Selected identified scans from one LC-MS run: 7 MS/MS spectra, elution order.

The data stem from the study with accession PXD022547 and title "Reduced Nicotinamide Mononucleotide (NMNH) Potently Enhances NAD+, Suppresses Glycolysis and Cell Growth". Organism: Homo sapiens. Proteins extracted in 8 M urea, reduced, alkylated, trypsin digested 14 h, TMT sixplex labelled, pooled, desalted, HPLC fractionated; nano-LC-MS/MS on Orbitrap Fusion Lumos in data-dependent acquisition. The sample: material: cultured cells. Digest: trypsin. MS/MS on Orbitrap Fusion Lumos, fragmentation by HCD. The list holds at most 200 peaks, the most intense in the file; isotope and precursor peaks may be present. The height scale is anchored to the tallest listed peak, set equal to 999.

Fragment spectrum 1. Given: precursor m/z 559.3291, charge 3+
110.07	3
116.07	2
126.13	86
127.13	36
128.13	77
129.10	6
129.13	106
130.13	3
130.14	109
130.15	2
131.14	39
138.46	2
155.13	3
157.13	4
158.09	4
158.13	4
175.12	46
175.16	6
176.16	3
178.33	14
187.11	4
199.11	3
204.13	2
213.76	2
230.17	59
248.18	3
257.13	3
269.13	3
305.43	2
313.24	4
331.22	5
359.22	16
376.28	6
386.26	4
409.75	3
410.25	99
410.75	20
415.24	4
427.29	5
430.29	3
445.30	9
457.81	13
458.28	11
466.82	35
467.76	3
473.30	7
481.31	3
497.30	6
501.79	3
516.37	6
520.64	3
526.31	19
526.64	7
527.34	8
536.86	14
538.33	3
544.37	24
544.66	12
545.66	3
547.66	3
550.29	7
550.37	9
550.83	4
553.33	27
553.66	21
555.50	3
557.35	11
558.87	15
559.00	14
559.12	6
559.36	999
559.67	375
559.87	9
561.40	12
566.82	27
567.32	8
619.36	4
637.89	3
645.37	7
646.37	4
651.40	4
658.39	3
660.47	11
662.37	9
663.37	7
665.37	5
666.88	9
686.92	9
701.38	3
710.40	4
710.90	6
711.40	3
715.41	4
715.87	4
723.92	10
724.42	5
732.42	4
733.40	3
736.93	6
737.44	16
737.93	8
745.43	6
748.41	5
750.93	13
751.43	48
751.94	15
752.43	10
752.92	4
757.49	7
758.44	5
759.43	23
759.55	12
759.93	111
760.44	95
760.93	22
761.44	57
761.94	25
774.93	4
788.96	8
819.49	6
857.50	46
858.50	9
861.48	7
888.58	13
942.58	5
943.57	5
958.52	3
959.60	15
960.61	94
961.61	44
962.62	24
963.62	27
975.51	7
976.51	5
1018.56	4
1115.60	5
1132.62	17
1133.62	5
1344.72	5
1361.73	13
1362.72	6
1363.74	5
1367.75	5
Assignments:
126.13 reporter ion
127.13 reporter ion
128.13 reporter ion
129.13 reporter ion
130.14 reporter ion
131.14 reporter ion
158.09 y1-NH3
175.12 y1
187.11 b2
230.17 whole tag
410.25 y5^2
410.75 y5^2 isotope
467.76 y6^2
497.30 y9^3
516.37 a3
526.31 y10^3
526.64 y10^3 isotope
527.34 b3-NH3
544.37 b3
553.33 precursor-H2O^3
553.66 precursor-H2O^3 isotope
566.82 y8^2
567.32 y8^2 isotope
651.40 b8^2
686.92 b9^2
736.93 y9-NH3^2
751.43 b10^2
751.94 b10^2 isotope
788.96 y10^2
819.49 y5
857.50 b6
858.50 b6 isotope
1115.60 y8-NH3
1132.62 y8
1133.62 y8 isotope
Peptide call: VSK[+229.1629]PTDSK[+229.1629]AER
Estimated confidence: 99%

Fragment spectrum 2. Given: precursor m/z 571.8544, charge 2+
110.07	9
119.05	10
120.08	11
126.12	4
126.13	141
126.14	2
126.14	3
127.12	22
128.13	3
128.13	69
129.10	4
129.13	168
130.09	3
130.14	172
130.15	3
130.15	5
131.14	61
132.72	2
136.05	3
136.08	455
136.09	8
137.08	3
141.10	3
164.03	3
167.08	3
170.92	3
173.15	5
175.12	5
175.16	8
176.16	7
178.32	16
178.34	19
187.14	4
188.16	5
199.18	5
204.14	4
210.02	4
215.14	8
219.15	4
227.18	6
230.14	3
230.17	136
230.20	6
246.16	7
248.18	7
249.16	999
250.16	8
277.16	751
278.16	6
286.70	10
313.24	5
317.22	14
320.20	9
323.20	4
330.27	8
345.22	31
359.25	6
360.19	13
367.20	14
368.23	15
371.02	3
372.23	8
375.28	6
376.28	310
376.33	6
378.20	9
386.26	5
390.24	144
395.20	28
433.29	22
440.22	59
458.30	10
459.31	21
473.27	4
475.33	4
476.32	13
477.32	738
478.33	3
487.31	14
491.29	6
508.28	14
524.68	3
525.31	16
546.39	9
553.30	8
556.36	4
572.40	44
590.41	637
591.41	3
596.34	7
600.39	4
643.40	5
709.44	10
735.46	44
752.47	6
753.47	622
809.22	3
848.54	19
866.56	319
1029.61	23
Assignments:
126.12 reporter ion
126.13 reporter ion
126.14 reporter ion
127.12 reporter ion
128.13 reporter ion
128.13 reporter ion
129.13 reporter ion
130.14 reporter ion
131.14 reporter ion
136.08 immonium Y
137.08 immonium Y isotope
187.14 int(LT-CO)
215.14 int(LT)
230.17 whole tag
249.16 a2
250.16 a2 isotope
277.16 b2
278.16 b2 isotope
359.25 y1-NH3
360.19 int(YLT-H2O)
368.23 y4-H2O^2
372.23 b3-H2O
376.28 y1
378.20 int(YLT)
390.24 b3
440.22 int(YLY)
459.31 y2-H2O
477.32 y2
478.33 y2 isotope
491.29 int(LYLT)
525.31 a4
553.30 b4
572.40 y3-H2O
590.41 y3
591.41 y3 isotope
735.46 y4-H2O
753.47 y4
848.54 y5-H2O
866.56 y5
1029.61 y6
Peptide call: IYLYLTK[+229.1629]
Estimated confidence: 99%

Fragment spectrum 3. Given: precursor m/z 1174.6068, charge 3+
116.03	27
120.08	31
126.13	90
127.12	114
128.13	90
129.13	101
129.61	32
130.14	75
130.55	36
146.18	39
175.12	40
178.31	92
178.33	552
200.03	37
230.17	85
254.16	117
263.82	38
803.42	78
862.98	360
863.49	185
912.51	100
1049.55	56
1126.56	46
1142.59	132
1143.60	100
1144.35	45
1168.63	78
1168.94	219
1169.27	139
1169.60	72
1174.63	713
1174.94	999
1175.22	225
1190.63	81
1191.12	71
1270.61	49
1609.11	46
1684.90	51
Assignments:
120.08 immonium F
126.13 reporter ion
127.12 reporter ion
128.13 reporter ion
129.13 reporter ion
130.14 reporter ion
175.12 y1
230.17 whole tag
254.16 b2
803.42 y7
862.98 y13^2
863.49 y13^2 isotope
912.51 y14^2
1049.55 b9
1142.59 y10
1168.94 precursor-NH3^3
1169.27 precursor-NH3^3 isotope
1169.60 precursor-NH3^3 2nd isotope
1190.63 b18^2
Peptide call: RPHNAIFVNFEDEEVPK[+229.1629]QPLEAAAQTWR
Estimated confidence: 90%

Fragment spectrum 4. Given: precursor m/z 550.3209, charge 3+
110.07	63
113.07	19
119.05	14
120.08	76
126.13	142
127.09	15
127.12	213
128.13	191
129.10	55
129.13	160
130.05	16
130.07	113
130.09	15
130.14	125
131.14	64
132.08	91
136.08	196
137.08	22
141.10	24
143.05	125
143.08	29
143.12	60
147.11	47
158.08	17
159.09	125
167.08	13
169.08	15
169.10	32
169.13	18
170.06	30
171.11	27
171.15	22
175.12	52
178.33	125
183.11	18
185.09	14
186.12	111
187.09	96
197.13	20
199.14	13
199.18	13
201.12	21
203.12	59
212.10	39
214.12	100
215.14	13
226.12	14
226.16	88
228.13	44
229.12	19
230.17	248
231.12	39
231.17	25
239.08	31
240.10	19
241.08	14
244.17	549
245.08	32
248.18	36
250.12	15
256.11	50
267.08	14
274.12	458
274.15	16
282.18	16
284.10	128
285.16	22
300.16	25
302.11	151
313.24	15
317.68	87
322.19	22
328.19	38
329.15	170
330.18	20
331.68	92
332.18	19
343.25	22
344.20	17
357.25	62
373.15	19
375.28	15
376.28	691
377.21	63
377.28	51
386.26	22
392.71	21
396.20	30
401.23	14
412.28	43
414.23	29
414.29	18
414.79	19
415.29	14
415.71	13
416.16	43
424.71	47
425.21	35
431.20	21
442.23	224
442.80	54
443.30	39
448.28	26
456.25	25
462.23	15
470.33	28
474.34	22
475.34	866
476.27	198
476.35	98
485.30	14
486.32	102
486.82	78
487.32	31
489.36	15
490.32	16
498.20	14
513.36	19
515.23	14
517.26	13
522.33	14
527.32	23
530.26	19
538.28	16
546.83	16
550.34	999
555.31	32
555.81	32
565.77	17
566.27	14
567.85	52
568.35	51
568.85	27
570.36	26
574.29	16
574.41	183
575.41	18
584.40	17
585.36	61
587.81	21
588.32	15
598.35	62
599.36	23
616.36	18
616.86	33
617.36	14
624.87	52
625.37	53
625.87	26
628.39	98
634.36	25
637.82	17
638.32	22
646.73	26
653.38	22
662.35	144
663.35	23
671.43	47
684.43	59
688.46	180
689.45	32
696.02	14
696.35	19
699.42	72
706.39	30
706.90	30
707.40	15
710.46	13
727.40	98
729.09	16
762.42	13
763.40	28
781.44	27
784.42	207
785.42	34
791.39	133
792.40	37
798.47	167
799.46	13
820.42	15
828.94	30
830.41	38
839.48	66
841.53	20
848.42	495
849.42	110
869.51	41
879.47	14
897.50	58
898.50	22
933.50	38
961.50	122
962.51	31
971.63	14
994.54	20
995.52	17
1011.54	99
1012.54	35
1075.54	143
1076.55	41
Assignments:
126.13 reporter ion
127.12 reporter ion
128.13 reporter ion
129.13 reporter ion
130.14 reporter ion
131.14 reporter ion
159.09 immonium W
230.17 whole tag
231.17 whole tag isotope
285.16 int(GLN)
300.16 int(EGL)
373.15 int(WEG)
376.28 y1
377.21 b1
377.28 y1 isotope
412.28 b2-CH4SO
448.28 a2
475.34 y2
476.27 b2
476.35 y2 isotope
485.30 y7-H2O^2
574.41 y3
575.41 y3 isotope
598.35 b3-CH4SO
599.36 b3-CH4SO isotope
634.36 a3
662.35 b3
663.35 b3 isotope
671.43 y4-NH3
688.46 y4
689.45 y4 isotope
727.40 b4-CH4SO
763.40 a4
784.42 b5-CH4SO
785.42 b5-CH4SO isotope
791.39 b4
792.40 b4 isotope
820.42 a5
830.41 b5-H2O
841.53 y6-NH3
848.42 b5
849.42 b5 isotope
897.50 b6-CH4SO
898.50 b6-CH4SO isotope
933.50 a6
961.50 b6
962.51 b6 isotope
1011.54 b7-CH4SO
1012.54 b7-CH4SO isotope
1075.54 b7
1076.55 b7 isotope
Peptide call: [+229.1629]-M[+15.9949]VWEGLNVVK[+229.1629]
Estimated confidence: 99%

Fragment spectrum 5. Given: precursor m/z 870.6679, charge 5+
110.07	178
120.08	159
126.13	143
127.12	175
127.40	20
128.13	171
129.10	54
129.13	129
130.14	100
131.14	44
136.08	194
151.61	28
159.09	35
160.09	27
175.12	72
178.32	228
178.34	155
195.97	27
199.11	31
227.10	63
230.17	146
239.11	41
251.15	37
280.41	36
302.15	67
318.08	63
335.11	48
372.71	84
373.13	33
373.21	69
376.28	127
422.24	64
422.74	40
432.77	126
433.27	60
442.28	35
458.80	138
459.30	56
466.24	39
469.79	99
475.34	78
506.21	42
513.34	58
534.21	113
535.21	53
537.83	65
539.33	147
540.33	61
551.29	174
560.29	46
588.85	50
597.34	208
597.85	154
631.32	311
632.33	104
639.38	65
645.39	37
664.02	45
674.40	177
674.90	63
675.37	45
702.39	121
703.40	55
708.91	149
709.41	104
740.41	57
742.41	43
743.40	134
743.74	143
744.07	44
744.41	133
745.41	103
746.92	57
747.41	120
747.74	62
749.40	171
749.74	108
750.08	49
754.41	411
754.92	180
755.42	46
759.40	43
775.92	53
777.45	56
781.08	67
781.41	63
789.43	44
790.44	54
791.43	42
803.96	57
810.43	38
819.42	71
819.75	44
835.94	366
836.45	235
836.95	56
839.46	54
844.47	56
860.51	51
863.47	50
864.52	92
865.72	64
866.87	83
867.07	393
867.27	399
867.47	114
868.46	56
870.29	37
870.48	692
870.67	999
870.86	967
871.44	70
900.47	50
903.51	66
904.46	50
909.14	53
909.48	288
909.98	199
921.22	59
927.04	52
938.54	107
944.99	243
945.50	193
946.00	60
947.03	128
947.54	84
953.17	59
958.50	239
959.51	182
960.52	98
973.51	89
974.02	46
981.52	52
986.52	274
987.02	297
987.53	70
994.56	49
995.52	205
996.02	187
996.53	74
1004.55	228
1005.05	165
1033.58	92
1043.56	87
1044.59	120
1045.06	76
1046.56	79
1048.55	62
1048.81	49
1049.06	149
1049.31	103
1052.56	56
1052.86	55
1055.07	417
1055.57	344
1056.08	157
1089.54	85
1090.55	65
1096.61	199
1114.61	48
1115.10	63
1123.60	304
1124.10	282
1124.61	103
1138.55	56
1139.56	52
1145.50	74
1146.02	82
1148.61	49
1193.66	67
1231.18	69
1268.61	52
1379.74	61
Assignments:
110.07 immonium H
120.08 immonium F
126.13 reporter ion
127.12 reporter ion
128.13 reporter ion
129.13 reporter ion
130.14 reporter ion
131.14 reporter ion
136.08 immonium Y
175.12 y1
230.17 whole tag
239.11 int(HT)
251.15 int(IH)
432.77 y5^2
458.80 b4^2
459.30 b4^2 isotope
537.83 b6^2
597.34 y8^2
674.40 b9^2
674.90 b9^2 isotope
746.92 y11^2
749.40 y18^3
749.74 y18^3 isotope
754.41 b10^2
754.92 b10^2 isotope
755.42 b10^2 2nd isotope
781.08 b17^3
819.42 b18^3
819.75 b18^3 isotope
835.94 b11^2
836.45 b11^2 isotope
836.95 b11^2 2nd isotope
844.47 y21^3
864.52 y5
866.87 precursor-H2O^5
867.07 precursor-NH3^5
867.27 precursor-NH3^5 isotope
867.47 precursor-NH3^5 2nd isotope
900.47 b12-H2O^2
903.51 y14^2
909.48 b12^2
909.98 b12^2 isotope
944.99 b13^2
945.50 b13^2 isotope
946.00 b13^2 2nd isotope
947.03 y15^2
947.54 y15^2 isotope
986.52 b14-H2O^2
987.02 b14-H2O^2 isotope
995.52 b14^2
996.02 b14^2 isotope
996.53 b14^2 2nd isotope
1004.55 y16^2
1005.05 y16^2 isotope
1043.56 b15-NH3^2
1046.56 y17-NH3^2
1052.56 b25^3
1055.07 y17^2
1055.57 y17^2 isotope
1056.08 y17^2 2nd isotope
1114.61 y18-H2O^2
1115.10 y18-H2O^2 isotope
1123.60 y18^2
1124.10 y18^2 isotope
1124.61 y18^2 2nd isotope
1193.66 y8
1379.74 y10
Peptide call: [+229.1629]-TLK[+229.1629]N[+0.9840]GTTTAC[+57.0215]YFATIHTDSSLLLADITDK[+229.1629]FGQR with an M+1 precursor
Estimated confidence: 90%

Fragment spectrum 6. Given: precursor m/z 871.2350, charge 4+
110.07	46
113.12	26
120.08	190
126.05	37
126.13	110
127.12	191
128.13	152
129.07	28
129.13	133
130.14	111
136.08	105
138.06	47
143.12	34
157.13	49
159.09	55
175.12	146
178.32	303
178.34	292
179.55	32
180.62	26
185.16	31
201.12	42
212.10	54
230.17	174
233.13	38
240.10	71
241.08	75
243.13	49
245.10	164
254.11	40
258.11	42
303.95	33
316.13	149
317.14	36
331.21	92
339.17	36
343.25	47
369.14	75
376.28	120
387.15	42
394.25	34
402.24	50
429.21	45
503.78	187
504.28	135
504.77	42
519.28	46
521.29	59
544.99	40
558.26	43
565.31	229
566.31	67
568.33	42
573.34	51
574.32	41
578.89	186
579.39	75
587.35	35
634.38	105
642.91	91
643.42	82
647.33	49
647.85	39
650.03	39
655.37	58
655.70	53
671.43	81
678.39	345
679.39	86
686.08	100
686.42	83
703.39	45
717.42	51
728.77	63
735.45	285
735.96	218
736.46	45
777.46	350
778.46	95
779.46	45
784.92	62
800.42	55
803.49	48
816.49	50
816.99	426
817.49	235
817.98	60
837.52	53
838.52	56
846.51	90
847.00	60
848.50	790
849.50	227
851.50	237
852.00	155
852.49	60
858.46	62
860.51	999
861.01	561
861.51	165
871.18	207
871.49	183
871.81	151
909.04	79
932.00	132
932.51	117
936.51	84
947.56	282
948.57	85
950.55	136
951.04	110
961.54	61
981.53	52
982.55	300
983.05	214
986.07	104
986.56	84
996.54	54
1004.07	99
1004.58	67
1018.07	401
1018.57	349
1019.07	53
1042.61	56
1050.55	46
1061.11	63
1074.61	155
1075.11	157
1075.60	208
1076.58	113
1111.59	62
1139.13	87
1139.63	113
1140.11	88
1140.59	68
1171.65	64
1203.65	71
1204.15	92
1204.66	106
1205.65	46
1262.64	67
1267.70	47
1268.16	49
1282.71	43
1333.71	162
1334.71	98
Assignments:
126.13 reporter ion
127.12 reporter ion
128.13 reporter ion
129.07 int(AG)
129.13 reporter ion
130.14 reporter ion
136.08 immonium Y
175.12 y1
230.17 whole tag
240.10 int(EQ-H2O)
243.13 int(EL)
245.10 int(PM[+15.9949])
258.11 int(EQ)
316.13 int(PM[+15.9949]A)
317.14 int(PM[+15.9949]A) isotope
331.21 y3
343.25 b1
402.24 y4
429.21 int(PM[+15.9949]AI)
565.31 y5
566.31 y5 isotope
573.34 b3
578.89 b6^2
579.39 b6^2 isotope
642.91 b7^2
643.42 b7^2 isotope
671.43 b8^2
678.39 y6
686.42 b4
735.45 b9^2
735.96 b9^2 isotope
736.46 b9^2 2nd isotope
777.46 y7
778.46 y7 isotope
779.46 y7 2nd isotope
816.99 b10^2
817.49 b10^2 isotope
848.50 y8
849.50 y8 isotope
851.50 b11-H2O^2
852.00 b11-H2O^2 isotope
860.51 b11^2
861.01 b11^2 isotope
861.51 b11^2 2nd isotope
909.04 b12^2
947.56 y9
948.57 y9 isotope
982.55 b13^2
983.05 b13^2 isotope
1018.07 b14^2
1018.57 b14^2 isotope
1019.07 b14^2 2nd isotope
1074.61 b15^2
1075.11 b15^2 isotope
1139.13 b16^2
1139.63 b16^2 isotope
1203.65 b17^2
1204.15 b17^2 isotope
1204.66 b17^2 2nd isotope
1267.70 b18^2
1333.71 y12
1334.71 y12 isotope
Peptide call: [+229.1629]-LTELLK[+229.1629]QGQYSPM[+15.9949]AIEEQVAVIYAGVR with an M+1 precursor
Estimated confidence: 98%

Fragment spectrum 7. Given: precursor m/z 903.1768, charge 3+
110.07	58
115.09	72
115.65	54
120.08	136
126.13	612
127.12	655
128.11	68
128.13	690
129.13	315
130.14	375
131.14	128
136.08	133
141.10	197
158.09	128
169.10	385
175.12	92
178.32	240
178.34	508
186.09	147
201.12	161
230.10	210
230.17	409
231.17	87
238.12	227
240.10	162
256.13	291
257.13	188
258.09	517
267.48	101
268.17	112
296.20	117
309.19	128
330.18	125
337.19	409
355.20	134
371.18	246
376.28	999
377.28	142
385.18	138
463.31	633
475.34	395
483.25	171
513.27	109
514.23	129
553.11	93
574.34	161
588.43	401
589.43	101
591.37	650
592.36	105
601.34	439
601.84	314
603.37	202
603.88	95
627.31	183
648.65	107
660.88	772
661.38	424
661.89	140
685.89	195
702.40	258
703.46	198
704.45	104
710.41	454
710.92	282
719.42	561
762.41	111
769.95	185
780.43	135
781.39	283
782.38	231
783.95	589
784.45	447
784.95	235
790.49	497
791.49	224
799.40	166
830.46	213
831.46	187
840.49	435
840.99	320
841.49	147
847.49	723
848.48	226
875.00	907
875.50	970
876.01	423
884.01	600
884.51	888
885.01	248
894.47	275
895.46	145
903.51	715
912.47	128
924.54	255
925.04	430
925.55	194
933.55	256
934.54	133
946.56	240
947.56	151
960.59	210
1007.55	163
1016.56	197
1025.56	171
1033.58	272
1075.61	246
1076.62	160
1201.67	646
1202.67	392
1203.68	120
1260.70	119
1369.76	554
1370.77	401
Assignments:
126.13 reporter ion
127.12 reporter ion
128.13 reporter ion
129.13 reporter ion
130.14 reporter ion
131.14 reporter ion
158.09 a2
186.09 b2
230.17 whole tag
231.17 whole tag isotope
238.12 int(PAS-H2O)
240.10 b3-NH3
256.13 int(PAS)
257.13 b3
337.19 int(PAPA)
355.20 int(PASV)
376.28 y1
377.28 y1 isotope
385.18 b4
463.31 y2
514.23 b5
574.34 y3-NH3
591.37 y3
601.34 y9^2
601.84 y9^2 isotope
627.31 b6
702.40 y4-NH3
719.42 y4
781.39 b8-H2O
782.38 b8-NH3
799.40 b8
830.46 y5-NH3
831.46 y5-NH3 isotope
841.49 y22^3
847.49 y5
848.48 y5 isotope
894.47 b9-H2O
895.46 b9-NH3
912.47 b9
946.56 y6
947.56 y6 isotope
1007.55 b10-H2O
1016.56 y7-NH3
1025.56 b10
1033.58 y7
1201.67 y9
1202.67 y9 isotope
1203.68 y9 2nd isotope
1369.76 y11
1370.77 y11 isotope
Peptide call: NAAQELATLLLSLPAPASVQQQSK[+229.1629]
Estimated confidence: 99%